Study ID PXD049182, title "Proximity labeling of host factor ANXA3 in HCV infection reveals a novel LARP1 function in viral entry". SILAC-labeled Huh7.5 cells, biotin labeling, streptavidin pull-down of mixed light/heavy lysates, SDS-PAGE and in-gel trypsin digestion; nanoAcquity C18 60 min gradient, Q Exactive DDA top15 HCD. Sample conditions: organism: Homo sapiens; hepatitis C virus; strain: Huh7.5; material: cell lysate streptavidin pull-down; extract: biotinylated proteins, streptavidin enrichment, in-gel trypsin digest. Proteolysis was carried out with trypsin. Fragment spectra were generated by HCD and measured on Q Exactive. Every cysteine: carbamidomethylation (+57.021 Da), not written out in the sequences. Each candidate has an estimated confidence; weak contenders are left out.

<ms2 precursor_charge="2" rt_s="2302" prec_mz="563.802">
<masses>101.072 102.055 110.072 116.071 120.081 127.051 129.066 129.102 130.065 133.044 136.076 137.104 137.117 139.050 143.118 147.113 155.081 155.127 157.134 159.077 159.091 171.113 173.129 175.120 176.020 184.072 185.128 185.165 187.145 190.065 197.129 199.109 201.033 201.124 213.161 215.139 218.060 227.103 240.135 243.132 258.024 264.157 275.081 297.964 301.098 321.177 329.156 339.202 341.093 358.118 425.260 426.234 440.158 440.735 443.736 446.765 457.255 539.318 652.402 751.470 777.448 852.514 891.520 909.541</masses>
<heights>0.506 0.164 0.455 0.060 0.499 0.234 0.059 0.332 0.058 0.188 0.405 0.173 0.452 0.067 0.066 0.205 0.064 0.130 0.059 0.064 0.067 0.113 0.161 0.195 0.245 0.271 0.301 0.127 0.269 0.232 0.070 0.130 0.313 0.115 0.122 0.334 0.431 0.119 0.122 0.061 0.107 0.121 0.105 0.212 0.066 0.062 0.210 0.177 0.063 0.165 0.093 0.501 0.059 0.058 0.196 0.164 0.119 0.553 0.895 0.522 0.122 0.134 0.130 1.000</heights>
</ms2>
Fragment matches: 185.13 = y1+, 339.20 = y3+, 426.23 = y4+, 539.32 = y5+, 652.40 = y6+, 751.47 = y7+, 852.51 = y8+, 909.54 = y9+, 218.06 = b2+, 275.08 = b3+, 446.77 = y9-NH3++, 358.12 = b4-H2O+, 190.07 = a2+, 133.04 = imm. C(cam)
What it could be:
1) GCGTVLLSGPR[+10.0083]: almost certain, 99%
Elemental formula: C40[13C]6H81N11[15N]4O15S | Theoretical neutral mass: 1125.5840 Da | Explained intensity: 39% | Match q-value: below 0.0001 | Neutral mass: 1125.589 Da | Order taken from the database: G1-C2, G9-P10